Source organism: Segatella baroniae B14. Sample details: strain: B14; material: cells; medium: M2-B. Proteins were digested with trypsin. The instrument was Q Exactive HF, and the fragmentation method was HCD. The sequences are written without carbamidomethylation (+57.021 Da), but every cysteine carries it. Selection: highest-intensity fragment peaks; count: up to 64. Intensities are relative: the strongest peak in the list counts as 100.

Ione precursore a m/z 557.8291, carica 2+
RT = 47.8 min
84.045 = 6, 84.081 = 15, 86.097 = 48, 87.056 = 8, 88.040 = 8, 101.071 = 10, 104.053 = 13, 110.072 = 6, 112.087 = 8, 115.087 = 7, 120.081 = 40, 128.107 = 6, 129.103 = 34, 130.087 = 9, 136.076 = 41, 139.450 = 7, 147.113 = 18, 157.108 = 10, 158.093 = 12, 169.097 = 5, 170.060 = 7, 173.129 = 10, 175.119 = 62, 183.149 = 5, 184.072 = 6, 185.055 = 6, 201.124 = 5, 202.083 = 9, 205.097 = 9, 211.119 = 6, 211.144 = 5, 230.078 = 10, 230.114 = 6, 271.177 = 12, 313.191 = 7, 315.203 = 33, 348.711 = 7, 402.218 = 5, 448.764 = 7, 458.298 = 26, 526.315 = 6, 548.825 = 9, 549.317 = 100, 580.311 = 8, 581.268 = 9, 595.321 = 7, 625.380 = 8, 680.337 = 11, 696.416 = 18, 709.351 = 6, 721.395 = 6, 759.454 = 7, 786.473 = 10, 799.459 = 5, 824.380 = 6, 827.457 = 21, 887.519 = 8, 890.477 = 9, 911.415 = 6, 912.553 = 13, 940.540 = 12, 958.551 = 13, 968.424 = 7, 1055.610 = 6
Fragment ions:
549.317	parent-NH3(2+)
175.119	y1
86.097	L/I immonium
827.457	b8
696.416	b7
958.551	y9
104.053	M immonium
940.540	b9
158.093	y1-NH3
271.177	y2-NH3
101.071	Q immonium
157.108	y1-H2O
548.825	parent-H2O(2+)
625.380	b6
112.087	R-NH3 immonium
887.519	y8
348.711	b7(2+)
759.454	y7
313.191	b6(2+)
84.045	Q-NH3 immonium
526.315	b5
211.119	b2-NH3
799.459	a8
402.218	y3-NH3
Best hit: RAQAVVAMLR (high, 99%)
PTMs: none; Calculated monoisotopic mass: 1113.6441 Da; Bond coverage: 8 of 9; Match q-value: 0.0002; Protein match: Major outer membrane protein OmpA (PBR_1963, D8DWD3)
Likely interfering peptide: LKESHIAPLVEYNR (3+, m/z 556.97): y4 581.268, b5 595.321, y5 680.337, y7 890.477